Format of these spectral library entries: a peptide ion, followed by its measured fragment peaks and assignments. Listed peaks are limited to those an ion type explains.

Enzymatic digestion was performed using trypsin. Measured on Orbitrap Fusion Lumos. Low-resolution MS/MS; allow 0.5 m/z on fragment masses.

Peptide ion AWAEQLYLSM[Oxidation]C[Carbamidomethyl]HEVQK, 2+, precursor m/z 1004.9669
(136.09,16)[immonium Y] (147.05,17)[y1] (230.24,28)[a2]
(258.14,100)[b2] (329.19,74)[b3] (374.37,19)[y3]
(430.30,19)[a4] (458.21,30)[b4] (503.33,19)[y4]
(586.32,22)[b5] (622.39,15)[y5-H2O] (640.44,19)[y5]
(699.39,20)[b6] (776.48,14)[y12^2] (800.45,20)[y6]
(876.51,15)[y14^2] (996.16,51)[prec-H2O^2] (1034.43,36)[y8]
(1147.56,26)[y9]
How sure: 0.99